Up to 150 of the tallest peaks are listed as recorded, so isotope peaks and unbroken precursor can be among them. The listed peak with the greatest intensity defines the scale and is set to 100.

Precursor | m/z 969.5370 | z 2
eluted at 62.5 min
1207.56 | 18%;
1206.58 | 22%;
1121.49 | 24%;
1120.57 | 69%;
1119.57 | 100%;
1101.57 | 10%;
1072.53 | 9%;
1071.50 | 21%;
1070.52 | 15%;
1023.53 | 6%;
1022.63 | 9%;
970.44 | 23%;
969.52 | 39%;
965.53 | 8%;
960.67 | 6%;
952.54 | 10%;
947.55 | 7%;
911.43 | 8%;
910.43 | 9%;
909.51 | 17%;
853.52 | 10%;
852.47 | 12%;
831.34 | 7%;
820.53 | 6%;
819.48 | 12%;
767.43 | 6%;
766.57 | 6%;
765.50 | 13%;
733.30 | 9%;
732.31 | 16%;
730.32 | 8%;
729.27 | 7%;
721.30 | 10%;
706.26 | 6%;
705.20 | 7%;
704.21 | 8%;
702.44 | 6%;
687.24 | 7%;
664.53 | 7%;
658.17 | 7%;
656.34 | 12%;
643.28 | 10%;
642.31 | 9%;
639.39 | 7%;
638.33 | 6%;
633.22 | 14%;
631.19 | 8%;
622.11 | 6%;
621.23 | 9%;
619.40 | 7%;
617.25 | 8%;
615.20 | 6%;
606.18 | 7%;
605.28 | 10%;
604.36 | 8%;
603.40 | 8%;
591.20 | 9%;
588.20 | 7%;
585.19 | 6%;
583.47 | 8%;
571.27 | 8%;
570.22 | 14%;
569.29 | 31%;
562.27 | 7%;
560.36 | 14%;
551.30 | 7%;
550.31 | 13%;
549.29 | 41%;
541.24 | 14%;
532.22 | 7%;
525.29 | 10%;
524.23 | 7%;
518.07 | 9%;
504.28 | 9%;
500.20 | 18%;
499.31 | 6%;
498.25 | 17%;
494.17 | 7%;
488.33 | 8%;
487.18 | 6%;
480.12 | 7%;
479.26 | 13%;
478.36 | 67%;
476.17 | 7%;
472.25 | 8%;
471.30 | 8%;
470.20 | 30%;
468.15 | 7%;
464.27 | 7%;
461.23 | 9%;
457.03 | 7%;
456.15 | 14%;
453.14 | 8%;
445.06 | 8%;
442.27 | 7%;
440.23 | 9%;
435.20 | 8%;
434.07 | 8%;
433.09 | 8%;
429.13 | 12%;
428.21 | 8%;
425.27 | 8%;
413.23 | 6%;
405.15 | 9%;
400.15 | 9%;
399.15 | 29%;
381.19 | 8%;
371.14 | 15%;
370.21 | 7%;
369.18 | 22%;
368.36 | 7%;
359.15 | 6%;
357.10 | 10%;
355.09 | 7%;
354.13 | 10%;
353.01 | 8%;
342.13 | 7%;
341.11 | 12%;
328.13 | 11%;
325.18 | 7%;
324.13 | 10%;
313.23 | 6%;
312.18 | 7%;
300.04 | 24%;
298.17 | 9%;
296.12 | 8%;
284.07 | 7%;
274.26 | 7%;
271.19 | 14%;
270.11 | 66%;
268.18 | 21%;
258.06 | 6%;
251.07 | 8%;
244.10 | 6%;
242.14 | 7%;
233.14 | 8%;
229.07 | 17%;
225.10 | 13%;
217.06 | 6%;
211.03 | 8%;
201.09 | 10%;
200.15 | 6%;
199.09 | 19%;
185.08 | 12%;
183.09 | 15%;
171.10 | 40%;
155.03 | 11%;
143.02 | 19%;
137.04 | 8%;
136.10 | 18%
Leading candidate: GIVVEAYSPLGSTDAPLLK[Label:13C(6)15N(2)], probability 99%
Formula: C82[13C]6H144N18[15N]2O28
Bond coverage: 16 of 18
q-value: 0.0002
From protein: Glycerol 2-dehydrogenase (NADP(+)) (GCY1, P14065)
Residues: 213-231
Species: Saccharomyces cerevisiae
Stretches of unproven order: G1-I2, T13-D14
Peak identities:
136.10 → imm. Y
143.02 → a2
155.03 → y1
171.10 → b2
242.14 → a3
268.18 → y2
270.11 → b3
369.18 → b4
370.21 → b4 13C
381.19 → y3
470.20 → a5
478.36 → y4
479.26 → y4 13C
498.25 → b5
499.31 → b5 13C
541.24 → a6
549.29 → y5
550.31 → y5 13C
560.36 → y11++
569.29 → b6
570.22 → b6 13C
732.31 → b7
733.30 → b7 13C
765.50 → y7
766.57 → y7 13C
819.48 → b8
820.53 → b8 13C
852.47 → y8
909.51 → y9
910.43 → y9 13C
1022.63 → y10
1023.53 → y10 13C
1101.57 → y11-H2O
1119.57 → y11
1120.57 → y11 13C
1206.58 → y12
1207.56 → y12 13C

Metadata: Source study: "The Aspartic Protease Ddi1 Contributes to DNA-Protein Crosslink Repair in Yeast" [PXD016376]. The origin of the sample is Saccharomyces cerevisiae. Experimental condition: material: chromatin fraction. Proteins were subjected to digestion with trypsin. Mass spectrometer: Orbitrap Fusion. Fragmentation method: HCD. Fragment tolerance: 0.5 m/z.